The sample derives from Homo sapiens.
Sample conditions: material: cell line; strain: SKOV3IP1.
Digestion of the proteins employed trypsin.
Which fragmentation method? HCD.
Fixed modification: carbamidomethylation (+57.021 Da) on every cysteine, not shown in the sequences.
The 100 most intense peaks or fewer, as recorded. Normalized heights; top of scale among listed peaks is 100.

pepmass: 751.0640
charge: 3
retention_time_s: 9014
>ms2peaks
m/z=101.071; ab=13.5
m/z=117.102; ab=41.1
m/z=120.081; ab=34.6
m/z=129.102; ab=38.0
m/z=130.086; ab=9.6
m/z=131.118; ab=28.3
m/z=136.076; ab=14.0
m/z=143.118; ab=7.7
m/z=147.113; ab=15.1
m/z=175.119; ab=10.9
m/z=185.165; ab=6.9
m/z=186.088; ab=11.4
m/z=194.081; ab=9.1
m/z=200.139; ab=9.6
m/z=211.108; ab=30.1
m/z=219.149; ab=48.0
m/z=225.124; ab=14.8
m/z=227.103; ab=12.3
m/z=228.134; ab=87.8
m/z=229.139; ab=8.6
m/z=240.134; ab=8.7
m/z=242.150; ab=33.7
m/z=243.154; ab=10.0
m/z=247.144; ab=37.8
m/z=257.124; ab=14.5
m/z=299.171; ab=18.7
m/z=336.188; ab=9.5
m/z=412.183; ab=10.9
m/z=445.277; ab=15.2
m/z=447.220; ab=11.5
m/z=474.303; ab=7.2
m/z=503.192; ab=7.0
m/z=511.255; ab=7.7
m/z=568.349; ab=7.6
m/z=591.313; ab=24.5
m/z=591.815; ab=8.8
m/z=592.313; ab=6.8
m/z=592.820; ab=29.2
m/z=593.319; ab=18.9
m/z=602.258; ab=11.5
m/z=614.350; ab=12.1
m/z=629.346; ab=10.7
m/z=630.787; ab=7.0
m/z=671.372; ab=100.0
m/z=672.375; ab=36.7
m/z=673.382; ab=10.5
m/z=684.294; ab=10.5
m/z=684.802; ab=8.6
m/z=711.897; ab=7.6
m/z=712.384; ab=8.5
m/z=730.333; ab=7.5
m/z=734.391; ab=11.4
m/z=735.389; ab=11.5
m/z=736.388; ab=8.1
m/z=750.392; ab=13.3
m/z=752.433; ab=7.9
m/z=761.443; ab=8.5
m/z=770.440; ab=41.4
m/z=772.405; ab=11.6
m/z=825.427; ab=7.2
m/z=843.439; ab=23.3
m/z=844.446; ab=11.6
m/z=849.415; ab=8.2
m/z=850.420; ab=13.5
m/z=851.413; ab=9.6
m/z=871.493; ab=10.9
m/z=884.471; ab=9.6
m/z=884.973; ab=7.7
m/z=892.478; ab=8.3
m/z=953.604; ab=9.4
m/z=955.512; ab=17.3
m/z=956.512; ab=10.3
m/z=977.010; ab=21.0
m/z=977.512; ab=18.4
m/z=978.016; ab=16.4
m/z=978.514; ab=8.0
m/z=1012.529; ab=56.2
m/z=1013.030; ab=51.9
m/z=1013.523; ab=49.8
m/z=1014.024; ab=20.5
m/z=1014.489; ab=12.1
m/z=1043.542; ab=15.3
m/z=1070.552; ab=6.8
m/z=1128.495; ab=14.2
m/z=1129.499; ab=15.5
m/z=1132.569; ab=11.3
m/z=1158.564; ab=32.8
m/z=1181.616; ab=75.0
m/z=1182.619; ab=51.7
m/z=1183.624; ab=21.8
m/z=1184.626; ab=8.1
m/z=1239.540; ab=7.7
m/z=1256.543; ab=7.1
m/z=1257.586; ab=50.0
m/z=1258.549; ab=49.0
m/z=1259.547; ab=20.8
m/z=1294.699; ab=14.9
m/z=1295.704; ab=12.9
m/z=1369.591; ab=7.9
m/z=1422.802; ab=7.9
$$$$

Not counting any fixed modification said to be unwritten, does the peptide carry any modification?
No modifications to list.

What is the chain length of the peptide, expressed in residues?
Its length is 22 residues.

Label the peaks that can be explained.
147.113 is y1; 445.277 is y5; 671.372 is y7; 336.188 is y7²⁺; 770.440 is y8; 955.512 is y10; 1181.616 is y12; 591.313 is y12²⁺; 1294.699 is y13; 1422.802 is y14; 711.897 is y14²⁺; 761.443 is y15²⁺; 884.471 is y17²⁺; 977.010 is y19²⁺; 1012.529 is y20²⁺; 228.134 is b2; 299.171 is b3; 129.102 is y1-H2O; 130.086 is y1-NH3; 211.108 is b2-NH3; 200.139 is a2; 186.088 is internal-GAG; 242.150 is internal-AGL; 257.124 is internal-QAG; 412.183 is internal-PEGQ; 511.255 is internal-PEGQV; 101.071 is immonium Q; 229.139 is b2 iso1; 243.154 is internal-AGL iso1; 591.815 is y12²⁺ iso1; 592.313 is y12²⁺ iso2; 672.375 is y7 iso1; 673.382 is y7 iso2; 884.973 is y17²⁺ iso1; 956.512 is y10 iso1; 977.512 is y19²⁺ iso1; 978.016 is y19²⁺ iso2; 978.514 is y19²⁺ iso3; 1013.030 is y20²⁺ iso1; 1013.523 is y20²⁺ iso2; 1014.024 is y20²⁺ iso3; 1182.619 is y12 iso1; 1183.624 is y12 iso2; 1184.626 is y12 iso3; 1295.704 is y13 iso1

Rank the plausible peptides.
1) VQAGQMDVKLPEGQVPEGAGLK (confident, 99%)

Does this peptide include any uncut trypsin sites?
Uncut after K9; total 1.

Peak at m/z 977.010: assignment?
At m/z 977.010 the ion is y19²⁺, which denotes the last 19 residues (GQMDVKLPEGQVPEGAGLK), charge 2+.